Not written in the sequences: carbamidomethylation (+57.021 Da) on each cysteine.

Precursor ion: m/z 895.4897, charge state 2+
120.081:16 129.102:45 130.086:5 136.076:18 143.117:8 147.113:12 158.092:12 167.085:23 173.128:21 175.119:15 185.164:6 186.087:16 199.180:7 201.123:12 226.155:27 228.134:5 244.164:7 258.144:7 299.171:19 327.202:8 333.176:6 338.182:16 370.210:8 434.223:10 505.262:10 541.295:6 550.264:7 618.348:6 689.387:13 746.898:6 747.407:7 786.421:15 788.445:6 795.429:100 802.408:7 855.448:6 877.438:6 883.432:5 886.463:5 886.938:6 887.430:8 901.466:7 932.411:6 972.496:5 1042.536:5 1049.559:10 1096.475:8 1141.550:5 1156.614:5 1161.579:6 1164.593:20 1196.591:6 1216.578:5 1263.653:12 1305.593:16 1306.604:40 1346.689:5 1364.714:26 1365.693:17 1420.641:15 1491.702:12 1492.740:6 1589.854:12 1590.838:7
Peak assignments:
ion	m/z
y1 +K	147.113
y3 +GE	333.176
y4 +T	434.223
y5 +A	505.262
y6 +L	618.348
y7 +A	689.387
y8 +V	788.445
y10 +NF	1049.559
y11 +D	1164.593
y12 +V	1263.653
y13 +T	1364.714
y14^2 +K	746.898
y15 +P	1589.854
y15^2	795.429
b2 +TV	201.123
b8	855.448
y1-H2O	129.102
y1-NH3	130.086
y2-H2O	258.144
y13-H2O	1346.689
y15-H2O^2	786.421
a2	173.128
internal PK	226.155
internal PKT	327.202
internal PKTVD	541.295
imm F	120.081
Peptide: TVPKTVDNFVALATGEK
Probability correct: 0.99
Modified residues: none
Chemical formula: C80H132N20O26
Mass error: +1.5 ppm
Explained intensity: 52%
Cleavages seen: 14 of 16
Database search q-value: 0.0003
From protein: Peptidyl-prolyl cis-trans isomerase B (PPIB, P23284)
Protein's organism: Homo sapiens
Measured neutral mass: 1788.965 Da
Residues the ladder does not order: T1-V2, G15-E16

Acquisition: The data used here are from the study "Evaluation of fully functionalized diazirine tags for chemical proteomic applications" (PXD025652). The sample was prepared from Homo sapiens. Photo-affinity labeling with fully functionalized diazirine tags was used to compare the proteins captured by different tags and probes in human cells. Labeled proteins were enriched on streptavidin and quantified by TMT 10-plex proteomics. The protease used was trypsin. Recorded with HCD fragmentation (instrument: Orbitrap Fusion Lumos).